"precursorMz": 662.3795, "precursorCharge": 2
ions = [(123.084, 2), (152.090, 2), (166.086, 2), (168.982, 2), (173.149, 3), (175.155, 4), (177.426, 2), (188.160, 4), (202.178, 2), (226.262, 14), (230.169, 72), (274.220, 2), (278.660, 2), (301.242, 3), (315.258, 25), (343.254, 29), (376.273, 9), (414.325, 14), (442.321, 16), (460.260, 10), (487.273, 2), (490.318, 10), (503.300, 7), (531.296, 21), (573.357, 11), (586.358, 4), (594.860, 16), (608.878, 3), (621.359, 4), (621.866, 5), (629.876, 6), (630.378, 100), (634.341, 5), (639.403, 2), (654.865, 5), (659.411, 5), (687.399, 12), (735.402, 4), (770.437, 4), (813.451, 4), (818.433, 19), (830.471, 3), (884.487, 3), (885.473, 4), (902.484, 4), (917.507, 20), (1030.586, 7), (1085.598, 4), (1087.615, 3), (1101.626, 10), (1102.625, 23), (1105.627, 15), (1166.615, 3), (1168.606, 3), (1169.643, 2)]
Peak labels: 630.38: p-CH4SO^2 | 230.17: whole tag | 343.25: b1 | 315.26: a1 | 917.51: y6-CH4SO | 818.43: y5-CH4SO | 442.32: b2 | 414.33: a2 | 687.40: b4 | 573.36: b3 | 490.32: y2 | 376.27: y1 | 659.41: a4 | 770.44: b5-CH4SO | 884.49: b6-CH4SO
First choice: [TMT6plex]-IVMNM[Oxidation]NK[TMT6plex], probability 60%; alternatively [TMT6plex]-IVM[Oxidation]NMNK[TMT6plex], probability 35%
The doubt is over which residue is modified.
Source protein: Very-long-chain 3-oxoacyl-CoA reductase (HSD17B12, Q53GQ0)
Residues: 293-299
Organism: Homo sapiens

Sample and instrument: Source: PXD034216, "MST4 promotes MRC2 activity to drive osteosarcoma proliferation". Biological source: Homo sapiens. Protease for the digest: trypsin. Instrument and fragmentation method: Orbitrap Fusion, HCD.